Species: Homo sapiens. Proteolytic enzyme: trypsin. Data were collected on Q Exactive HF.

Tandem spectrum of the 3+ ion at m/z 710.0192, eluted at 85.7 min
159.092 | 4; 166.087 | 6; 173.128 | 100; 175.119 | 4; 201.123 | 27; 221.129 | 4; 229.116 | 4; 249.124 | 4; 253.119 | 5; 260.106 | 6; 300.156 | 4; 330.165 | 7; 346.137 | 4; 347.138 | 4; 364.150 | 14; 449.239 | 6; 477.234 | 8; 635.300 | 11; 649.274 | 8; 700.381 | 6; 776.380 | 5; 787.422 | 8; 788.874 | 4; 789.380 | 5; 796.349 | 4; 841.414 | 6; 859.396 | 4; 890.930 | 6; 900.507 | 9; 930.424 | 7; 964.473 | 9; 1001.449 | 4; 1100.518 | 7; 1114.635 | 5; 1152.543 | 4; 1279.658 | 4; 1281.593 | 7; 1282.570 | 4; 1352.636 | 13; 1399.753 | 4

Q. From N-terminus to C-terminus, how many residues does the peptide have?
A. 18 residues in total.

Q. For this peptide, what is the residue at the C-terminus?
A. Phenylalanine (F)

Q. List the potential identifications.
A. SLFTDLVAEKDLFHC[Carbamidomethyl]VSF - high

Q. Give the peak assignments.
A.
- y(1), 166.087
- a(2), 173.128
- b(2), 201.123
- internal FT-CO, 221.129
- internal DL, 229.116
- internal FT, 249.124
- y(2), 253.119
- internal C[Carbamidomethyl]V, 260.106
- internal VAE, 300.156
- internal TDL, 330.165
- internal FTD-H2O, 346.137
- internal C[Carbamidomethyl]VS, 347.138
- internal FTD, 364.150
- b(4), 449.239
- internal LFTD, 477.234
- y(5), 649.274
- y(6), 796.349
- y(15)++, 890.930
- y(16)++, 964.473
- y(9), 1152.543
- y(10), 1281.593
- y(11), 1352.636

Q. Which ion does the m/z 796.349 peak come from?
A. m/z 796.349 represents y(6), namely the last 6 residues (FHCVSF), charge 1+.

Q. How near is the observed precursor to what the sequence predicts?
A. Compared with the calculated m/z (710.0188), the error amounts to +0.5 ppm.